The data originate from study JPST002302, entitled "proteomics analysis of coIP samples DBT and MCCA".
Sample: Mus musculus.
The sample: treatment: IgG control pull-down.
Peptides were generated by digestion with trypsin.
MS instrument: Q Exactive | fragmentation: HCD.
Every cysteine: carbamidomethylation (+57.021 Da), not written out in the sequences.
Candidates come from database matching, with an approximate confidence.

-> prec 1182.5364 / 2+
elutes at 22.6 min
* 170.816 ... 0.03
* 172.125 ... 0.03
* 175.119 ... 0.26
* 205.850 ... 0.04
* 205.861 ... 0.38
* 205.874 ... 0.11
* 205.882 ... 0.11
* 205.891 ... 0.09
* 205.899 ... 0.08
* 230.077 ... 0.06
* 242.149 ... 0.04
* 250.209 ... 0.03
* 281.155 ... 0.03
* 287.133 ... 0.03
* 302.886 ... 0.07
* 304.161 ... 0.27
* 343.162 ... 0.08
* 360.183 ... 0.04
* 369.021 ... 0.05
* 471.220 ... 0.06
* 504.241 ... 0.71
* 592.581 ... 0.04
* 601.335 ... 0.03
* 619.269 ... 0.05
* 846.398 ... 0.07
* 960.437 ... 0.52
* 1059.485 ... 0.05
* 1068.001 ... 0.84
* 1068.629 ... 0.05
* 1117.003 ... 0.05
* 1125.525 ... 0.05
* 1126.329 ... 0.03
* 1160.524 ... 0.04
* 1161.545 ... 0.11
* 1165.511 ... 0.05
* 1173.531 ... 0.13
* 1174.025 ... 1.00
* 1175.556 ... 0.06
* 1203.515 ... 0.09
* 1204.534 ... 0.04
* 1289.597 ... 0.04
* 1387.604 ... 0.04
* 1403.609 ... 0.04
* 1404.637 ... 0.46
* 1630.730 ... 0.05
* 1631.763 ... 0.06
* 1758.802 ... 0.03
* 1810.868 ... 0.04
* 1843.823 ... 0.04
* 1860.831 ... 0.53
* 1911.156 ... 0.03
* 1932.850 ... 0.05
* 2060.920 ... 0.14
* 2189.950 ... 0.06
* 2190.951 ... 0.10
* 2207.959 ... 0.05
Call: no peptide assigned
Measured neutral mass: 2363.058 Da